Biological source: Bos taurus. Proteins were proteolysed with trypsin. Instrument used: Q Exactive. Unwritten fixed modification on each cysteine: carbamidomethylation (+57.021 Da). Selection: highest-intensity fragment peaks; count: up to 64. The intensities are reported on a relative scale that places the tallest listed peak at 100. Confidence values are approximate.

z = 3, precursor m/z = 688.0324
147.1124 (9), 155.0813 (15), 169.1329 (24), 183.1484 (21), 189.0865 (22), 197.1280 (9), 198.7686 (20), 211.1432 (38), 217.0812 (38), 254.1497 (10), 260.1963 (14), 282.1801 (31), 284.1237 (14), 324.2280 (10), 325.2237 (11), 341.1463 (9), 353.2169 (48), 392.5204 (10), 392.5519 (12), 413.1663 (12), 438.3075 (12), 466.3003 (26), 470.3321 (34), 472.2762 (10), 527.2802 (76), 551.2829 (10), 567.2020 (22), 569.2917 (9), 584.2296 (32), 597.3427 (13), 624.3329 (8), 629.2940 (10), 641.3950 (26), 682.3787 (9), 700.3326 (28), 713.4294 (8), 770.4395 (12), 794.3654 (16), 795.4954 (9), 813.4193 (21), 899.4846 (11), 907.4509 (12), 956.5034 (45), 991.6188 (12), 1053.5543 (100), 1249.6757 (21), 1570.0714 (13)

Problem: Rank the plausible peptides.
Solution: SEMPLAALPVPGEEGNPLLK [99%]

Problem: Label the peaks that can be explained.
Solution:
| m/z | ion |
|---|---|
| 1053.5543 | y10+ |
| 527.2802 | y10++ |
| 353.2169 | internal PLAA |
| 956.5034 | y9+ |
| 211.1432 | internal PL |
| 217.0812 | b2+ |
| 470.3321 | y4+ |
| 584.2296 | internal PGEEGN |
| 282.1801 | internal PLA |
| 700.3326 | b7+ |
| 641.3950 | y6+ |
| 466.3003 | internal PLAAL |
| 169.1329 | internal PV-CO |
| 189.0865 | a2+ |
| 183.1484 | internal PL-CO |
| 1249.6757 | y12+ |
| 813.4193 | b8+ |
| 155.0813 | internal PG |
| 260.1963 | y2+ |
| 284.1237 | internal PGE |
| 770.4395 | y7+ |
| 413.1663 | internal PGEE |
| 899.4846 | y8+ |
| 629.2940 | b6+ |
| 254.1497 | internal VPG |
| 324.2280 | internal PLL |
| 147.1124 | y1+ |
| 197.1280 | internal PV |

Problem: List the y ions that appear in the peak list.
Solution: y1, y2, y4, y6, y7, y8, y9, y10 and y12.

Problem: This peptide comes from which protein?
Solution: Neutral amino acid transporter B(0) (SLC1A5, Q95JC7), residues 502 to 521.

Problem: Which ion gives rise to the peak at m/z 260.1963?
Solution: The ion y2+ gives the peak at m/z 260.1963; it corresponds to the last 2 residues (LK), charge 1+.